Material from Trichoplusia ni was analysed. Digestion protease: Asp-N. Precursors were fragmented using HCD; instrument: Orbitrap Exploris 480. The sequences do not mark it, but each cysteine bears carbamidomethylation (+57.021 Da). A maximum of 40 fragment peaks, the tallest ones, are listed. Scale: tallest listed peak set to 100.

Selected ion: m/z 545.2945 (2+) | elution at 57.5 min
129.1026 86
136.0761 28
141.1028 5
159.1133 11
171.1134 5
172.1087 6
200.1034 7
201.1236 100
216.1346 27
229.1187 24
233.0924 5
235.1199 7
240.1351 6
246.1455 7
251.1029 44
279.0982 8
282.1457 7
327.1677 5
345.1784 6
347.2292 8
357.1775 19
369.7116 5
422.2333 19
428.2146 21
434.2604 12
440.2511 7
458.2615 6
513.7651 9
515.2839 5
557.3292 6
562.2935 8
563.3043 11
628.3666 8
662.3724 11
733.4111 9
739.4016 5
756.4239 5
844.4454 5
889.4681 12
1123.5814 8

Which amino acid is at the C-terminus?
Serine, symbol S.

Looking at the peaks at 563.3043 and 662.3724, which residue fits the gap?
gap=99.0681; residue=valine (V); residue mass=99.0684

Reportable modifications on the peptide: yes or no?
No.

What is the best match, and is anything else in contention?
DIQAVESKLS
Probability: 0.99
Could also be: none close

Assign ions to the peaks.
{"internal-AV": 171.1134, "internal-QA-CO": 172.1087, "internal-QA": 200.1034, "a2": 201.1236, "internal-SK": 216.1346, "b2": 229.1187, "internal-ESK-H2O": 327.1677, "internal-ESK": 345.1784, "y3": 347.2292, "b3": 357.1775, "y8-H2O++": 422.2333, "b4": 428.2146, "y4": 434.2604, "internal-ESKL": 458.2615, "y5": 563.3043, "y6": 662.3724, "y7": 733.4111, "y8-NH3": 844.4454}

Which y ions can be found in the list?
y3, y4, y5, y6 and y7.